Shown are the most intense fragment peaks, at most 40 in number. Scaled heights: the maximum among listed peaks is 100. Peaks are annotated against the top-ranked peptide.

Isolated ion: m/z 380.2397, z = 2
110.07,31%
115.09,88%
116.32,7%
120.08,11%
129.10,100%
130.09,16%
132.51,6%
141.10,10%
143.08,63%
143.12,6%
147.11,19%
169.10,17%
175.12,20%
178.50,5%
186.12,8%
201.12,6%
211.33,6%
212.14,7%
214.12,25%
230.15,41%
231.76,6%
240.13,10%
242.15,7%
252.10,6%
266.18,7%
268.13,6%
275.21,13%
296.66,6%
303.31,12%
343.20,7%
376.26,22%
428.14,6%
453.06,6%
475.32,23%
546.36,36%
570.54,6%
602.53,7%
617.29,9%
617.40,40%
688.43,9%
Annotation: 147.11 -> y1 +K, 275.21 -> y2 +K, 376.26 -> y3 +T, 475.32 -> y4 +V, 546.36 -> y5 +A, 617.40 -> y6 +A, 688.43 -> y7 +A, 143.08 -> b2 +AA, 214.12 -> b3 +A, 129.10 -> y1-H2O, 130.09 -> y1-NH3, 115.09 -> a2, 186.12 -> a3, 201.12 -> internal VT, 212.14 -> internal TK-H2O, 230.15 -> internal TK, 242.15 -> internal AAV, 343.20 -> internal AAVT
Best hit: AAAAVTKK [0.99]
Modified residues: none
Chemical formula: C33H62N10O10
Error: -0.3 ppm
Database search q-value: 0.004
Protein match: Histone H1.2 (H1-2, P15864)
Protein positions: 162-169
Protein's organism: Mus musculus
Termini: one end was not made by the enzyme
Residues the ladder does not order: none

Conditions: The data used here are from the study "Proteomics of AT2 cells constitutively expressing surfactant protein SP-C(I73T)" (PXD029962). Species: Mus musculus. Experimental condition: strain: C57BL/6J; material: isolated lung alveolar type 2 cells; genotype: Sftpc I73T knock-in (I73T/CreERT). Protein digestion was performed with trypsin. MS2 spectra: HCD, acquired on Q Exactive HF.